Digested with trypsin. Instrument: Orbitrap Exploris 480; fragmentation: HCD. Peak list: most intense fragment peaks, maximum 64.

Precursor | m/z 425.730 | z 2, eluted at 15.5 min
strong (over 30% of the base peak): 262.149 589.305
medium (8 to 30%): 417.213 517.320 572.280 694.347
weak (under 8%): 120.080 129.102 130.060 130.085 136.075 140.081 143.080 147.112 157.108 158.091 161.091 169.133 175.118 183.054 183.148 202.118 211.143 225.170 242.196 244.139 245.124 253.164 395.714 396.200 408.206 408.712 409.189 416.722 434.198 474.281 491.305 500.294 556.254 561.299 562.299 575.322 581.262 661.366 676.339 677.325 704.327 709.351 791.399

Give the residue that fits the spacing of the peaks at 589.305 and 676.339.
Gap: 87.034 | Match: serine (S) | Residue mass: 87.032

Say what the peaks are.
120.080 [immonium F], 157.108 [y1-H2O], 158.091 [y1-NH3], 175.118 [y1], 242.196 [a2], 244.139 [y2-H2O], 245.124 [y2-NH3], 253.164 [b2-NH3], 262.149 [y2], 416.722 [prec-H2O(2+)], 417.213 [prec-NH3(2+)], 434.198 [y4], 474.281 [b4], 572.280 [b5-NH3], 581.262 [y5], 589.305 [b5], 676.339 [b6], 677.325 [y6-NH3], 694.347 [y6]

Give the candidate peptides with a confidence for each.
1) RLFGDSR (confidence 99%)

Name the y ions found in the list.
y1, y2, y4, y5 and y6.

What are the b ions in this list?
b4, b5 and b6.